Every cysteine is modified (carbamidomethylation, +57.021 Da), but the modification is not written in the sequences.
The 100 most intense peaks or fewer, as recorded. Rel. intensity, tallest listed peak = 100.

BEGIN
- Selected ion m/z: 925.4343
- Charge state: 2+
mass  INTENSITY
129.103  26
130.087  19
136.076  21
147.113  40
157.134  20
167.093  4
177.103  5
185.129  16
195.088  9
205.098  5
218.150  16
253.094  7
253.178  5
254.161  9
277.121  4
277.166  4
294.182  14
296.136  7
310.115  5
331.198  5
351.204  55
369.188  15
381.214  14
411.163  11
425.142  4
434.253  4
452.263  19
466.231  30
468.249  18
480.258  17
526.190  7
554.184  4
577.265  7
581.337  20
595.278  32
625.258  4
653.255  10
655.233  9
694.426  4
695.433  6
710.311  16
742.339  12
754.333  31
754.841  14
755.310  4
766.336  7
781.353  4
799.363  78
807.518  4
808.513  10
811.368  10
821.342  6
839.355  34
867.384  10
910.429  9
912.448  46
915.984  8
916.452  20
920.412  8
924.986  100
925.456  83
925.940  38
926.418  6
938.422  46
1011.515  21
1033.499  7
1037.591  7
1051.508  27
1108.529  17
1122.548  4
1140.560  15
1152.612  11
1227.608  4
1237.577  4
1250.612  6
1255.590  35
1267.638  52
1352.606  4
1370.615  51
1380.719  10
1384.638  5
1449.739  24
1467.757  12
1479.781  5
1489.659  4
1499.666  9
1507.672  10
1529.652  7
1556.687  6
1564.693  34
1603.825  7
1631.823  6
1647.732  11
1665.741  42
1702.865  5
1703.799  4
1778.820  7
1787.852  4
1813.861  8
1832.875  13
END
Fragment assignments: y1 at 147.113 | y2 at 294.182 | y3 at 351.204 | y4 at 466.231 | y6 at 742.339 | y7 at 799.363 | y8 at 912.448 | y9 at 1011.515 | y10 at 1140.560 | y12 at 1370.615 | y13 at 1507.672 | y13++ at 754.333 | y14 at 1564.693 | y15 at 1665.741 | y16 at 1778.820 | b2 at 185.129 | b5 at 480.258 | b7 at 710.311 | b8 at 839.355 | b9 at 938.422 | b10 at 1051.508 | b11 at 1108.529 | b12 at 1255.590 | b13 at 1384.638 | b14 at 1499.666 | b15 at 1556.687 | y1-H2O at 129.103 | y1-NH3 at 130.087 | y7-H2O at 781.353 | y10-H2O at 1122.548 | y12-H2O at 1352.606 | y13-H2O at 1489.659 | y15-H2O at 1647.732 | b8-H2O at 821.342 | b9-H2O at 920.412 | b10-H2O at 1033.499 | b12-H2O at 1237.577 | a2 at 157.134 | a5 at 452.263 | a9 at 910.429 | a12 at 1227.608 | int(GH-CO) at 167.093 | int(GF-CO) at 177.103 | int(GH) at 195.088 | int(GF) at 205.098 | int(HD) at 253.094 | int(TGH) at 296.136 | int(GHD) at 310.115 | int(TGHD) at 411.163 | int(GHDD) at 425.142 | y13++ M+1 at 754.841
Rank 1: ALTGHDDEVIGFEDGFK
Assignment confidence: firm
PTMs: none
Elemental formula: C82H120N20O29
Error: +0.6 ppm
Intensity explained: 57%
Protein's organism: Streptomyces rimosus
Order taken from the database: none

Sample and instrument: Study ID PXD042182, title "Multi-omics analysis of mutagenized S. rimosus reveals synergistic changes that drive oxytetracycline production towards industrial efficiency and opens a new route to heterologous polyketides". Material from Streptomyces rimosus subsp. rimosus was analysed. The sample: material: cells. Enzymatic digestion was performed using trypsin. Instrument: Q Exactive HF. Fragment m/z values are singly charged equivalents where a charge could be assigned, and as recorded otherwise.